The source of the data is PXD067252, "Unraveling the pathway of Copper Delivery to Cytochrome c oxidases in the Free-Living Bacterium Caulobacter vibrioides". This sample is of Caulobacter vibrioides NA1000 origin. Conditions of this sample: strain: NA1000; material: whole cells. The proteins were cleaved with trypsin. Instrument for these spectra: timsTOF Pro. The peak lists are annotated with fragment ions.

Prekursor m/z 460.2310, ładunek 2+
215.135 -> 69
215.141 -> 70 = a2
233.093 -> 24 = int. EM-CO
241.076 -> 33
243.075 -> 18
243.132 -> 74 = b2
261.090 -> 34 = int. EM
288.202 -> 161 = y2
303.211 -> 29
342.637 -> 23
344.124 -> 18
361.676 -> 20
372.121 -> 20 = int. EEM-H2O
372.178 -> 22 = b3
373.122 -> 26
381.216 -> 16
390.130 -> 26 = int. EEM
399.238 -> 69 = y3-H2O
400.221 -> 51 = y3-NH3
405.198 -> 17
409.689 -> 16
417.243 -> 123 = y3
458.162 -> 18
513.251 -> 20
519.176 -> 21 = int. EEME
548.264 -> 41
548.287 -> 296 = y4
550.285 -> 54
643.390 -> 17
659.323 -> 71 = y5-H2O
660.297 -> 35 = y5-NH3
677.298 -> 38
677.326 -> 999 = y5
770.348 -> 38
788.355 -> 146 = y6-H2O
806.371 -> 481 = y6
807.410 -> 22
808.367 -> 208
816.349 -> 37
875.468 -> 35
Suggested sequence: LEEMEIR
Conf.: very high
Modified residues: none; Monoisotopic mass: 918.4481 Da; Intensity explained: 77%; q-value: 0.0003; Protein match: DNA topoisomerase 4 subunit A (parC, O54478); Location: 443-449; Organism: Caulobacter vibrioides; Measured neutral mass: 918.447 Da; Order taken from the database: I6-R7